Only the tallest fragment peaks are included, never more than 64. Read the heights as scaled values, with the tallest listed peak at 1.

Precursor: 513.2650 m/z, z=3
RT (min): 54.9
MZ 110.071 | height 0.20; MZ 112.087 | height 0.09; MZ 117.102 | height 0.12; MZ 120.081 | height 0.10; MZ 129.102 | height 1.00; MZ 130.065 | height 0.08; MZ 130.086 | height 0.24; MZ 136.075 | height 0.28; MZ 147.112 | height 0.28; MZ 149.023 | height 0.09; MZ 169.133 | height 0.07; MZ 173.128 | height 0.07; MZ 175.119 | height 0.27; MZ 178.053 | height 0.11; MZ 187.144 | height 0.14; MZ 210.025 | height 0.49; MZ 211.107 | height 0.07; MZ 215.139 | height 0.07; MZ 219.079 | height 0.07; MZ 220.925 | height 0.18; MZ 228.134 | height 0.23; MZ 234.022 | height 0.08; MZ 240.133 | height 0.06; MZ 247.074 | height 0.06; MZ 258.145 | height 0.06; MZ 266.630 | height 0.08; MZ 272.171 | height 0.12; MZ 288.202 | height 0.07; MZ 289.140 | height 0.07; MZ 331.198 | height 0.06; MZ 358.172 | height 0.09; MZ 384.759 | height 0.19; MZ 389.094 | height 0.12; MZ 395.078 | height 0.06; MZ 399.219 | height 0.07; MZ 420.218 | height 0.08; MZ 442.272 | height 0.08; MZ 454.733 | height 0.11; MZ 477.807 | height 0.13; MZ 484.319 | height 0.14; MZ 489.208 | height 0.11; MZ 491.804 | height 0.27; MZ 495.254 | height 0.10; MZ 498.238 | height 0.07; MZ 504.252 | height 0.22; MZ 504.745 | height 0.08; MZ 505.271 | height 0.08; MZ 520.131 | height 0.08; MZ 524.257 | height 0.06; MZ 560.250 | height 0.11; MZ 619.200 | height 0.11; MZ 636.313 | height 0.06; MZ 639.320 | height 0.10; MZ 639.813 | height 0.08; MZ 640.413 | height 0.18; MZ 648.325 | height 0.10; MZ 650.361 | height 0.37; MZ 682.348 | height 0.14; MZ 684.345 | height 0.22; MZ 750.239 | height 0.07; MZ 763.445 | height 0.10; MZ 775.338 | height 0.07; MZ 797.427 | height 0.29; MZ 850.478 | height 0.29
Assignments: {"y1": 147.112, "y3": 331.198, "y5": 650.361, "y6": 763.445, "y7": 850.478, "y11^2": 648.325, "b4": 358.172, "b5": 489.208, "b6": 560.250, "b8": 775.338, "y1-H2O": 129.102, "y1-NH3": 130.086, "y11-H2O^2": 639.320, "y11-NH3^2": 639.813, "internal-YRPS": 504.252, "immonium R-NH3": 112.087, "immonium Y": 136.075}
Assignment: GGKDMAQSIYRPSK
Conf.: very high
Mods: none
Calculated mass: 1536.7719 Da
Error: +0.9 ppm
Bond coverage: 9 of 13
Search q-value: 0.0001
Neutral mass: 1536.773 Da
Order not fixed by the main ion series: G1-K3, Y10-R11, P12-S13

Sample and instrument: Species listed for the study: Homo sapiens and Mus musculus. Digestion enzyme: trypsin. Acquired on Q Exactive.